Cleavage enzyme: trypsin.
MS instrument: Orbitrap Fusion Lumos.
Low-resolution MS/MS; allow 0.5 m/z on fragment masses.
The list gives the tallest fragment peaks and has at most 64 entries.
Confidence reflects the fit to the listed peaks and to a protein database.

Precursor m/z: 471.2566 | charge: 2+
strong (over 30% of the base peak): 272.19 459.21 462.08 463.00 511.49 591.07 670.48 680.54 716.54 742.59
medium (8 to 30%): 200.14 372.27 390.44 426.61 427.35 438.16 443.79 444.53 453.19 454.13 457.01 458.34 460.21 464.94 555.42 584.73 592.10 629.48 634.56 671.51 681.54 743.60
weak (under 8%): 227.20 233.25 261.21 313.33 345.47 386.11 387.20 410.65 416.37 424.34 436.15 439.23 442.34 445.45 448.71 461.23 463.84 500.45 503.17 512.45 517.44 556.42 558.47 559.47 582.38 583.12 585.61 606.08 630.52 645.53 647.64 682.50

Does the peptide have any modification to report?
No, there is none to report.

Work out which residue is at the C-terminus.
R (arginine).

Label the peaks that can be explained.
272.19: y2
387.20: y3
500.45: y4
629.48: y5
742.59: y6
200.14: b2
313.33: b3
442.34: b4
555.42: b5
670.48: b6
424.34: b4-H2O
462.08: parent-H2O²⁺
556.42: b5 13C
630.52: y5 13C
671.51: b6 13C
743.60: y6 13C

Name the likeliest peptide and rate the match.
AQIEIDPR
Estimated probability: 99%

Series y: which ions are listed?
y2, y3, y4, y5 and y6.

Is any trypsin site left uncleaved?
No missed cleavages.

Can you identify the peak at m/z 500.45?
Assignment for m/z 500.45: y4, i.e. the last 4 residues (IDPR), charge 1+.